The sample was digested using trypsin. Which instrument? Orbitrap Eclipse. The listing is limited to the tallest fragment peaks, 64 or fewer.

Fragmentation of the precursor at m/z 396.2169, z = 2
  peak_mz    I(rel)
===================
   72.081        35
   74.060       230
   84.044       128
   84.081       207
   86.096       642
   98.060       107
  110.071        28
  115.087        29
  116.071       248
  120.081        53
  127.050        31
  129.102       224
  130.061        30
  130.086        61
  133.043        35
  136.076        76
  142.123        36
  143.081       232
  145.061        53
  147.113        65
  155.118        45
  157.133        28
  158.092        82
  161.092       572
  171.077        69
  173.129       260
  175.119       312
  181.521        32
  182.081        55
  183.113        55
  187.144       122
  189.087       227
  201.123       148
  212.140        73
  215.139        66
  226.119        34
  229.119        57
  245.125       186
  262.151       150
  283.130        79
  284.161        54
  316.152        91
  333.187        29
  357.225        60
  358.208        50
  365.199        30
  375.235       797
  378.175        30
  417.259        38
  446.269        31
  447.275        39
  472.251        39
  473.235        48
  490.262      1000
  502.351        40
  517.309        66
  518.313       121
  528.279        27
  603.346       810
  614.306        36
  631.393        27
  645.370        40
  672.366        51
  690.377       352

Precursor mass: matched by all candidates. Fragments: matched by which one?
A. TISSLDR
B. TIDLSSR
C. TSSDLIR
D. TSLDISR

D
The counts of b and y ions that match are 4 for A, 4 for B, 4 for C and 7 for D.

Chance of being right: 99%
Marked peaks:
a1 74.060
immonium L/I 86.096
y1-NH3 158.092
a2 161.092
b2-H2O 171.077
int. SL-CO 173.129
y1 175.119
int. SL-H2O 183.113
b2 189.087
int. SL 201.123
int. LD 229.119
y2-NH3 245.125
y2 262.151
b3-H2O 284.161
int. SLD 316.152
y3-H2O 357.225
y3-NH3 358.208
y3 375.235
y4-H2O 472.251
y4-NH3 473.235
y4 490.262
y5 603.346
y6-H2O 672.366
y6 690.377